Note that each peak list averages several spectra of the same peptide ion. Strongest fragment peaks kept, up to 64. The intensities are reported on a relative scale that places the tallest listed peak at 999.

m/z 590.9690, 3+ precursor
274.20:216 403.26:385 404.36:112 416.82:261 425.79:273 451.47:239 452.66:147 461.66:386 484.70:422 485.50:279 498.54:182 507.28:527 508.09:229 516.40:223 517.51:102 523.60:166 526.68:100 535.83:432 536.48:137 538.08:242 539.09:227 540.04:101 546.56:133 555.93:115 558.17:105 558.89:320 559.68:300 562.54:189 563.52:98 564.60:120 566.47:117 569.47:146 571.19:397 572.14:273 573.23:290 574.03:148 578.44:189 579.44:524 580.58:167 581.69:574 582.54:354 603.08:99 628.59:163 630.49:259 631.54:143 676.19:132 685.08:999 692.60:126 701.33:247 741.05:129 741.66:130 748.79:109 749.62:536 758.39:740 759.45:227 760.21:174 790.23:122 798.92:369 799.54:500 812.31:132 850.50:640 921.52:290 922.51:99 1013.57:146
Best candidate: (+304.21)-SQGDSAYGANLEVR (firm, 99%)
Modifications: an iTRAQ 8-plex tag on the N-terminus
Elemental formula: C67[13C]7H119N22[15N]O27
Theoretical neutral mass: 1769.8851 Da
Share of listed intensity explained: 46%
Protein's organism: Arabidopsis thaliana
Annotated peaks:
- y2, 274.20
- y3, 403.26
- y4, 516.40
- y5, 630.49
- y6, 701.33
- y7, 758.39
- y8, 921.52
- y8++, 461.66
- b6, 850.50
- b7, 1013.57
- b7++, 507.28
- b8++, 535.83
- b9++, 571.19
- b10++, 628.59
- b11++, 685.08
- b12++, 749.62
- b13++, 798.92
- y3 M+1, 404.36
- y4 M+1, 517.51
- y7 M+1, 759.45
- y8 M+1, 922.51

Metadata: Derived from Arabidopsis thaliana. These are CID spectra. Expect fragment mass errors of up to 0.5 m/z.